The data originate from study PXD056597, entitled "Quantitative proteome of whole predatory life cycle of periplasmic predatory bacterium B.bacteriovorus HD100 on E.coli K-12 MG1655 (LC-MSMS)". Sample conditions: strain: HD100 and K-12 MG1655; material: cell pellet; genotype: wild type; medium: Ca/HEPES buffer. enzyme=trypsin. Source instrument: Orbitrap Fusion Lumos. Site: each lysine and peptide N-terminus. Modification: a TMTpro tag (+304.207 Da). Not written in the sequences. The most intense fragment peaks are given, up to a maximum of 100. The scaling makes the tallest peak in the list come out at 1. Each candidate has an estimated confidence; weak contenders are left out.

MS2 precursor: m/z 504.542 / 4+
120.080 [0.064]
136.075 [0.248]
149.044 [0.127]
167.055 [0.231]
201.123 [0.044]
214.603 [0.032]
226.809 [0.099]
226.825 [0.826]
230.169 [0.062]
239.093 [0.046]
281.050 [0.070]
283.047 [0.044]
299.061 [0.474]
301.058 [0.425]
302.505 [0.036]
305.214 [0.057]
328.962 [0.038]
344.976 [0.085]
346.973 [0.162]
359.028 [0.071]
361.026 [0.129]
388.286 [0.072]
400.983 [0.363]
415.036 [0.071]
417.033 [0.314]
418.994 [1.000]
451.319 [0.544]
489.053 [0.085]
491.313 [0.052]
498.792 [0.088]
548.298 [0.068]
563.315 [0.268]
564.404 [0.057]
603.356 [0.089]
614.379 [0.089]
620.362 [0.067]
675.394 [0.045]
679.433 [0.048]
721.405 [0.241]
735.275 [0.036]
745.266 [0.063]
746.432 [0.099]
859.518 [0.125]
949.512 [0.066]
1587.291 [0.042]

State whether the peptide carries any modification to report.
No modification to report.

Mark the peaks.
451.319: y_1 +K, 614.379: y_2 +Y, 548.298: b_3 +GGE, 746.432: b_5 +VV, 859.518: b_6 +L, 498.792: b_7^2 +H, 563.315: b_8^2 +E, 136.075: immonium Y, 305.214: tag ion

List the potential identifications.
  GGEVVLHEIYYK (99%)

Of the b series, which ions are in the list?
b3, b5, b6, b7 and b8.